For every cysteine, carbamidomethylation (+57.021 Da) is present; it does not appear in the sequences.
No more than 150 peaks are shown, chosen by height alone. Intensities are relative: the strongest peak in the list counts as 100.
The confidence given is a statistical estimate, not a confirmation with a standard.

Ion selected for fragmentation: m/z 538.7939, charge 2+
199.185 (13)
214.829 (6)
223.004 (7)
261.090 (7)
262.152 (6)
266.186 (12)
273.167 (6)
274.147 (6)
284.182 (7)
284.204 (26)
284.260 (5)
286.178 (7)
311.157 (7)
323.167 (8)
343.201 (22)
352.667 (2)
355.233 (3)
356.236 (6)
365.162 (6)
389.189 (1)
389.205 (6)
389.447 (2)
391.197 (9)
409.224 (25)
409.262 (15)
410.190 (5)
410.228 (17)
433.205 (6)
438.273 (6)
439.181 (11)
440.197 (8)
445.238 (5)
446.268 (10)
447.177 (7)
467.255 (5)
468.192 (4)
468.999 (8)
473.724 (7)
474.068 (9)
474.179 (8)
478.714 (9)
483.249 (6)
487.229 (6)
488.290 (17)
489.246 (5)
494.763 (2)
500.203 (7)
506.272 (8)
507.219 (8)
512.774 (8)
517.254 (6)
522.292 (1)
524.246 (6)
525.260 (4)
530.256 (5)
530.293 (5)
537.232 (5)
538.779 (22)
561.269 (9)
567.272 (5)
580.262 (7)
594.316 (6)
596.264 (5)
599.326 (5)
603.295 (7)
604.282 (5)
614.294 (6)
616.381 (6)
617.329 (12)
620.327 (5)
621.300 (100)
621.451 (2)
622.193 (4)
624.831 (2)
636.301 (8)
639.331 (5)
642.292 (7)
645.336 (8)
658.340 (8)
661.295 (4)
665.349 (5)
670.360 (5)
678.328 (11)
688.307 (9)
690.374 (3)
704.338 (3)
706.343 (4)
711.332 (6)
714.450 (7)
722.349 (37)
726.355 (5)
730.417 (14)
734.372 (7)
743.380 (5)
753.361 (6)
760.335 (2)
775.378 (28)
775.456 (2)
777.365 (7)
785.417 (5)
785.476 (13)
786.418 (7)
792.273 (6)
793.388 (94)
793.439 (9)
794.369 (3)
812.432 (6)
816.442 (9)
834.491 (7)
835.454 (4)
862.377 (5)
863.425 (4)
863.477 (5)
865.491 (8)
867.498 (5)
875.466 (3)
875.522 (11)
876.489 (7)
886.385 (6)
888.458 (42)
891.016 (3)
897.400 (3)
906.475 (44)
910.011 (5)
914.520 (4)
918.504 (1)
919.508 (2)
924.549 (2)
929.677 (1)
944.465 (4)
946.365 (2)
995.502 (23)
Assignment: GILATPDFSR (0.99)
Modifications: none
Molecular formula: C48H77N13O15
Calculated monoisotopic mass: 1075.5662 Da
Precursor error: +6.5 ppm
Neutral mass: 1075.573 Da
Stretches of unproven order: G1-I2, S9-R10
Annotated peaks: y5 at 621.300, y7 at 793.388, y8 at 906.475, y8-H2O at 888.458, y6 at 722.349, y7-H2O at 775.378, b3 at 284.204, y3 at 409.224, b3-H2O at 266.186, y4-NH3 at 507.219, int. LAT at 286.178, y5(2+) at 311.157, y5-H2O at 603.295, y4 at 524.246, y2 at 262.152, b5-H2O at 438.273, y5-NH3 at 604.282, b4 at 355.233, y6-H2O at 704.338, y6-H2O(2+) at 352.667

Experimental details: The protease used was trypsin. Data were collected on timsTOF Pro.